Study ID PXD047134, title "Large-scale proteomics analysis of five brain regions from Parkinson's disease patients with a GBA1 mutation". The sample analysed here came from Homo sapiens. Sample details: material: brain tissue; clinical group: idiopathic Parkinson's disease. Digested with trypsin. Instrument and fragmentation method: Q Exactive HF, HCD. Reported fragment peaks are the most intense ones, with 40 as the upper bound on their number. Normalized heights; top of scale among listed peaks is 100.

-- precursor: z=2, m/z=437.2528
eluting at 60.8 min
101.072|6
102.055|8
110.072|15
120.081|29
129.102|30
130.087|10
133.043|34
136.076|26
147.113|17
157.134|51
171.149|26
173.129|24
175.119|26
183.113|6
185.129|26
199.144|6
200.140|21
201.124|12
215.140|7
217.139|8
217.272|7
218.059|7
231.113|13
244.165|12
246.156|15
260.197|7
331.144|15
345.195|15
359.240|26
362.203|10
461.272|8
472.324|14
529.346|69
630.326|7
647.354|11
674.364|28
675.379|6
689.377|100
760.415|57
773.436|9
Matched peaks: 175.12 = y1 +R; 246.16 = y2 +A; 359.24 = y3 +I; 472.32 = y4 +I; 529.35 = y5 +G; 689.38 = y6 +C[+57.0215]; 345.20 = y6(2+); 760.42 = y7 +A; 185.13 = b2 +LA; 157.13 = a2; 218.06 = internal-C[+57.0215]G; 331.14 = internal-C[+57.0215]GI; 133.04 = C(cam) immonium
Best candidate: LAC[+57.0215]GIIAR (confidence 0.99)
Formula: C37H68N12O10S | Error: +1.0 ppm | Matched intensity: 55% | Species: Homo sapiens | Neutral mass: 872.491 Da